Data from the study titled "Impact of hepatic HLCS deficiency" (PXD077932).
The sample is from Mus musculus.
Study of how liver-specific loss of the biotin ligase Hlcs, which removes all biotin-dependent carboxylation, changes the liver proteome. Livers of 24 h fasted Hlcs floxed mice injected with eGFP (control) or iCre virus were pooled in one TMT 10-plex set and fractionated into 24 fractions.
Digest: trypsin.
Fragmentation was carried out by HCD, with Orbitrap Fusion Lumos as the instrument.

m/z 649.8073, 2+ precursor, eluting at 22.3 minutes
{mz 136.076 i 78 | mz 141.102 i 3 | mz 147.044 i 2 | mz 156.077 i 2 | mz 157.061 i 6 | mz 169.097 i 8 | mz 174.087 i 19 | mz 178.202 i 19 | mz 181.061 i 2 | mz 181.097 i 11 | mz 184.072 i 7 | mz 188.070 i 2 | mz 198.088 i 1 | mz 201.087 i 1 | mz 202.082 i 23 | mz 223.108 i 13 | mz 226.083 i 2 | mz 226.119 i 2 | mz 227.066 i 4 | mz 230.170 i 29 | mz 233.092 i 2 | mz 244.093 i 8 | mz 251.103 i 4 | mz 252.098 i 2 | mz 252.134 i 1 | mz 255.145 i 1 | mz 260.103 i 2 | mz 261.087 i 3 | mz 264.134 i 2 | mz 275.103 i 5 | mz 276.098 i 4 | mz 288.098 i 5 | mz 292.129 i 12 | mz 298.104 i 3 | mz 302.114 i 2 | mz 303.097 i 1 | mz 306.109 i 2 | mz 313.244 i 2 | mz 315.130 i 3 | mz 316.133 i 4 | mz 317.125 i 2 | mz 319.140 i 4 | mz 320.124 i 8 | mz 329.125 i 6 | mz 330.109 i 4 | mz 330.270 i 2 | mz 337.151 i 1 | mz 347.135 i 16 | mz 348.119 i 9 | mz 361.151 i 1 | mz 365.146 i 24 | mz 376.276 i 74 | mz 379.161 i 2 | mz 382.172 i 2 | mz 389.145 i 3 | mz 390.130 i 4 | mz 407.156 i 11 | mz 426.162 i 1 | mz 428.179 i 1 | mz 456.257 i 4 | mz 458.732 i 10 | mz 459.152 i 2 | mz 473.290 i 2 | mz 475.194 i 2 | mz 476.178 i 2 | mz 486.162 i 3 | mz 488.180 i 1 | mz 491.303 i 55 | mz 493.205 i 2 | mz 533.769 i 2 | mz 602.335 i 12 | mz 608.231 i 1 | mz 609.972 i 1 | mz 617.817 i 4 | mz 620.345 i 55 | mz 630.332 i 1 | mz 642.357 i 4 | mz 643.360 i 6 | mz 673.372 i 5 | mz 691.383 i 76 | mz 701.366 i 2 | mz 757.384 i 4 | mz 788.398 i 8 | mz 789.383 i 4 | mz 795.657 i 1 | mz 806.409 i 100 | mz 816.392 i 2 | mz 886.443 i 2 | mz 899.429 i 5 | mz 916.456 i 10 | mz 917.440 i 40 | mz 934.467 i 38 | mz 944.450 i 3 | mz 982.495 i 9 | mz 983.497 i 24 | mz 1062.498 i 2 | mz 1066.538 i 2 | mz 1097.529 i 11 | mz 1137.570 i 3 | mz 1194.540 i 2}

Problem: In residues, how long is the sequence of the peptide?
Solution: The peptide is 9 residues long.

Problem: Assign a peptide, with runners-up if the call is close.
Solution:
1. NSYQDAEDK(tmt) (99%)

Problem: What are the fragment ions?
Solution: {"136.076": "Imm-Y", "174.087": "a(2)", "184.072": "b(2)-H2O", "201.087": "int AE", "202.082": "b(2)", "223.108": "int SY-CO", "230.170": "tag ion", "233.092": "int SY-H2O", "244.093": "int QD", "251.103": "int SY", "264.134": "int YQ-CO", "292.129": "int YQ", "315.130": "int QDA", "337.151": "a(3)", "347.135": "b(3)-H2O", "348.119": "b(3)-NH3", "361.151": "int SYQ-H2O", "365.146": "b(3)", "376.276": "y(1)", "379.161": "int SYQ", "407.156": "int YQD", "458.732": "y(6)-H2O^2+", "473.290": "y(2)-H2O", "475.194": "b(4)-H2O", "476.178": "b(4)-NH3", "491.303": "y(2)", "493.205": "b(4)", "602.335": "y(3)-H2O", "608.231": "b(5)", "620.345": "y(3)", "673.372": "y(4)-H2O", "691.383": "y(4)", "788.398": "y(5)-H2O", "789.383": "y(5)-NH3", "806.409": "y(5)", "916.456": "y(6)-H2O", "917.440": "y(6)-NH3", "934.467": "y(6)", "1097.529": "y(7)"}

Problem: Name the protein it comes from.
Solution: Caldesmon 1 (Cald1, E9QA15), residues 175 to 183.

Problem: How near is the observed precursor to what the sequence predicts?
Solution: Computed m/z 649.8067, giving +0.9 ppm error.

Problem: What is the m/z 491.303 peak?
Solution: At m/z 491.303 the ion is y(2), which denotes the last 2 residues (DK), charge 1+.